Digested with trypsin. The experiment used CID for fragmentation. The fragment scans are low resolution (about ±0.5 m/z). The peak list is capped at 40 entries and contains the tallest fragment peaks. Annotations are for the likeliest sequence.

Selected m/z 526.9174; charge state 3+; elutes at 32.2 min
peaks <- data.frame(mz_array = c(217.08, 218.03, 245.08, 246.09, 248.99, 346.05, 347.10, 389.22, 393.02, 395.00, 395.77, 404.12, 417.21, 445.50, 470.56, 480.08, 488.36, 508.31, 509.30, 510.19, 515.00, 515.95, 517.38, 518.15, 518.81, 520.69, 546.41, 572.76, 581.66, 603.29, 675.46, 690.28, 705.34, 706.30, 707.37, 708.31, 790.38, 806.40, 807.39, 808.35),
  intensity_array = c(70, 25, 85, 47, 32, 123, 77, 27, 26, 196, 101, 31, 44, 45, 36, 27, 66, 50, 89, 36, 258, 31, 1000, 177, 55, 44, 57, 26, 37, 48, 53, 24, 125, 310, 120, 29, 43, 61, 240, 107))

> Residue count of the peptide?
Residues: 14.

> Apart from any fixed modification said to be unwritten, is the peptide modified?
Nope.

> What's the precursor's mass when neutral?
1577.730 Da, which is the difference m/z − 1.00728 multiplied by 3.

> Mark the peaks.
417.21 -> y3; 488.36 -> y4; 245.08 -> y4 2+; 603.29 -> y5; 690.28 -> y6; 346.05 -> y6 2+; 389.22 -> y7 2+; 217.08 -> b2; 546.41 -> b10 2+; 508.31 -> b5-H2O

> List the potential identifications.
SETHALYSSDAIER - 99%

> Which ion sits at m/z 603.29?
The ion observed at m/z 603.29 is y5. It represents the last 5 residues (DAIER), charge 1+.